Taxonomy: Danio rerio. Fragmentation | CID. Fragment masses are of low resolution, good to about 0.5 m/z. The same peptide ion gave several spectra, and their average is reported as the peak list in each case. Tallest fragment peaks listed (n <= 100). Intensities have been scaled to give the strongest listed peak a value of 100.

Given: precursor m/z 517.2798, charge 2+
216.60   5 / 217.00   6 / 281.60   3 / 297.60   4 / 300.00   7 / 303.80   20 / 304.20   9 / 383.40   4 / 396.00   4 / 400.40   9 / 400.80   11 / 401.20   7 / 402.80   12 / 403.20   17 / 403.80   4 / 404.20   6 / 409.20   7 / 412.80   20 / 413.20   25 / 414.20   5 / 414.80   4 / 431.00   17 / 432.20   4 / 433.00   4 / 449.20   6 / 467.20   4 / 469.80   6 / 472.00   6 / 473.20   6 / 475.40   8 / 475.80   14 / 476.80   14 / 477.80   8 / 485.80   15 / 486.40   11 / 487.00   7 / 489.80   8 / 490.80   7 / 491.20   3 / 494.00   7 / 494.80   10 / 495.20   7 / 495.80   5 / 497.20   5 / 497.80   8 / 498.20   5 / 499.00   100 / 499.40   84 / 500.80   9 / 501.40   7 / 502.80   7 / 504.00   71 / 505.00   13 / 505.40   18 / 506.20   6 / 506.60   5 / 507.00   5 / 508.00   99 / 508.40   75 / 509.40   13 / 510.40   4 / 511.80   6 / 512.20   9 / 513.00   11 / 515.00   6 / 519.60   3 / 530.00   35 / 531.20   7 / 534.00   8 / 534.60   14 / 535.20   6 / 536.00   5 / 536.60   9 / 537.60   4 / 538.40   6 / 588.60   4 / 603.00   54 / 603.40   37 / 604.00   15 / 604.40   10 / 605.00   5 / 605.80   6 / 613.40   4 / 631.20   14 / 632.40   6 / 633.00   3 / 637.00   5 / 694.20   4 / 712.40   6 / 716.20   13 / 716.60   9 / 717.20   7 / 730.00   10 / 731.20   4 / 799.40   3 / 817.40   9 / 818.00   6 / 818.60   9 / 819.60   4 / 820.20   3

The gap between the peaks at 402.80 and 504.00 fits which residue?
They sit 101.20 apart, and that matches threonine (T) (residue mass 101.05).

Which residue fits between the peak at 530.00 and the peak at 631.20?
Here the gap is 101.20, a match for threonine (T) with its residue mass of 101.05.

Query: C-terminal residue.
Arginine, i.e. R.

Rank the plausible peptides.
DTTLVTVER
Conf.: 99%
Also possible: none

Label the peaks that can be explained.
303.80 [y2]; 402.80 [y3]; 504.00 [y4]; 603.00 [y5]; 716.20 [y6]; 817.40 [y7]; 217.00 [b2]; 431.00 [b4]; 530.00 [b5]; 631.20 [b6]; 730.00 [b7]; 508.00 [parent-H2O^2]; 505.00 [y4 M+1]

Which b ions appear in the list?
b2, b4, b5, b6 and b7.

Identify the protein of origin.
Neutral ceramidase (asah2, Q5W7F1), residues 650 to 658.

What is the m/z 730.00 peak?
At m/z 730.00: b7, corresponding to the first 7 residues (DTTLVTV), charge 1+.